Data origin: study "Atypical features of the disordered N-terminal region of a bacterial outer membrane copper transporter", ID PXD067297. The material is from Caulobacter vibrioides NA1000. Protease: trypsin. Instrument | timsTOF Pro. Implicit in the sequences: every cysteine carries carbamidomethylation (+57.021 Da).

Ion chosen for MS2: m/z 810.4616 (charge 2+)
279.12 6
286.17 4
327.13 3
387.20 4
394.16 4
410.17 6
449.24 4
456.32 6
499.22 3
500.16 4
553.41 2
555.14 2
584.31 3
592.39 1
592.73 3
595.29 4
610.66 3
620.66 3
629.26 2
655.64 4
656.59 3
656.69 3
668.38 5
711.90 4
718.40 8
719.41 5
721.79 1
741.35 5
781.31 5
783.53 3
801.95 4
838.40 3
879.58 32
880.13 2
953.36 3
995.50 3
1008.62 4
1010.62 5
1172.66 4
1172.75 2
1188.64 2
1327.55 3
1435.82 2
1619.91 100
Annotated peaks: 456.32 y4, 879.58 y8, 1008.62 y9, 1435.82 y12, 718.40 y12^2+, 286.17 b3, 449.24 b4, 741.35 b6, 838.40 b7, 801.95 precursor-17^2+, 1619.91 precursor
Proposed sequence: ALTYYEPGLRPVLK (confident)
Modified residues: none
Formula: C77H122N18O20
Theoretical neutral mass: 1618.9083 Da
Mass error: +0.2 ppm
Matched intensity: 61%
Backbone bonds with an ion: 7 of 13
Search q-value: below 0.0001
Protein match: Small ribosomal subunit protein uS9 (rpsI, B8H554)
Species: Caulobacter vibrioides